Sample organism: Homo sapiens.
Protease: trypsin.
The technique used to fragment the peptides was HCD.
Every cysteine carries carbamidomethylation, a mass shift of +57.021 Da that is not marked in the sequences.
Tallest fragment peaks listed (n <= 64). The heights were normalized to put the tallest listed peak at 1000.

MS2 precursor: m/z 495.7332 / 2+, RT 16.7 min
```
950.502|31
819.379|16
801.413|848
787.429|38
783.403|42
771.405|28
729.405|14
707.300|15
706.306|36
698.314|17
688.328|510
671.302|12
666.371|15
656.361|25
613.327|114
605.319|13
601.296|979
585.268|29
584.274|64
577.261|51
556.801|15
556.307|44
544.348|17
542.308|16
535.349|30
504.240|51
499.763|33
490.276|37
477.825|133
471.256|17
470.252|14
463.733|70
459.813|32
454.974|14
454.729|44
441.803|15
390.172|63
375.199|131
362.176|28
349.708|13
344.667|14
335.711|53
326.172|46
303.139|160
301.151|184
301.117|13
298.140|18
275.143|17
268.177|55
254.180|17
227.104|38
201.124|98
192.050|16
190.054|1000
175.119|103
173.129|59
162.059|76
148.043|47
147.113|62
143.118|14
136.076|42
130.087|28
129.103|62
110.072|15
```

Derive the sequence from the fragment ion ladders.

The precursor m/z of 495.7332 at charge 2+ translates to a neutral mass of 989.452 Da.

From a start of water plus a proton (19.018), the y ions read from the C-terminal end:
y1 175.119: +156.101 = R
y3 375.199: +200.080 = a gap consistent with A + E
y4 504.240: +129.041 = E
y5 601.296: +97.056 = P
y6 688.328: +87.032 = S
y7 801.413: +113.085 = L/I
MH+ minus the last y ion: 189.05 = M(+15.99) with the terminal +42.01

b series read N-terminus first; origin at a proton (1.007):
b1 190.054: +189.047 = M(+15.99) with the terminal +42.01
b2 303.139: +113.085 = L/I
b3 390.172: +87.033 = S

The steps fix [Acetyl]-M[Oxidation]LSPE[200.080]R, where a mass stands for residues that they leave open. Leu and Ile weigh the same, so both are written L.

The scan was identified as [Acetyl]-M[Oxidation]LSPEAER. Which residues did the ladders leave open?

The gap of 200.080 is AE, calculated 200.080.
Peptide mass: 989.449 Da (calculated).

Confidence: 99%
Interpreted peaks: b1 = 190.054, y5 = 601.296, y7 = 801.413, y6 = 688.328, y5 2+ = 301.151, b2 = 303.139, y3 = 375.199, y1 = 175.119, int(LS) = 201.124, a1 = 162.059, precursor-CH4SO 2+ = 463.733, y5-NH3 = 584.274, b3 = 390.172, int(LS-CO) = 173.129, y4 = 504.240, b3-CH4SO = 326.172, y7-H2O = 783.403, int(PE) = 227.104, a3 = 362.176, int(PEA) = 298.140, a2 = 275.143, y6 2+ = 344.667, y6-NH3 = 671.302